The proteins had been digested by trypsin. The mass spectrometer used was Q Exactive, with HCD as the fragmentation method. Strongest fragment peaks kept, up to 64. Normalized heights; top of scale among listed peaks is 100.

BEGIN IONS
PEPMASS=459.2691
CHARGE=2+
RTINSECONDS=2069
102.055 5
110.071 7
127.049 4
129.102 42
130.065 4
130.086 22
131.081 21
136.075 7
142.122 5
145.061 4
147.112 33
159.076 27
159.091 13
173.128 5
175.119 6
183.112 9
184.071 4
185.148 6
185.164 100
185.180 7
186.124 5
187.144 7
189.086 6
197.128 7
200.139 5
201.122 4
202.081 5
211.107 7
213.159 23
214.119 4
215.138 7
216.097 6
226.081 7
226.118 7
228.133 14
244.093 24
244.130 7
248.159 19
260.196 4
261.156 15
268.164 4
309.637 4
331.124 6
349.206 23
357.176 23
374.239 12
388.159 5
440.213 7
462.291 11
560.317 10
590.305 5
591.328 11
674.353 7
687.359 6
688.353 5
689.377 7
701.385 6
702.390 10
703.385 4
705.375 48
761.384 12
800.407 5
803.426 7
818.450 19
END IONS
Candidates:
#1 VLNELTTK 0.99
Mods: none; Calculated mass: 916.5229 Da; Intensity explained: 61%; Backbone bonds with an ion: 7 of 7; Observed mass: 916.524 Da
Explained peaks: imm(E) = 102.055, y1-H2O = 129.102, y1-NH3 = 130.086, y1 = 147.112, a2 = 185.164, internal-LT-CO = 187.144, internal-LT-H2O = 197.128, internal-LN-CO = 200.139, b2 = 213.159, internal-LT = 215.138, internal-NE-CO = 216.097, internal-NE-H2O = 226.081, internal-LN = 228.133, internal-NE = 244.093, y2 = 248.159, y3 = 349.206, internal-LNE = 357.176, y4 = 462.291, y5 = 591.328, y6-H2O = 687.359, y6-NH3 = 688.353, y6 = 705.375, y7 = 818.450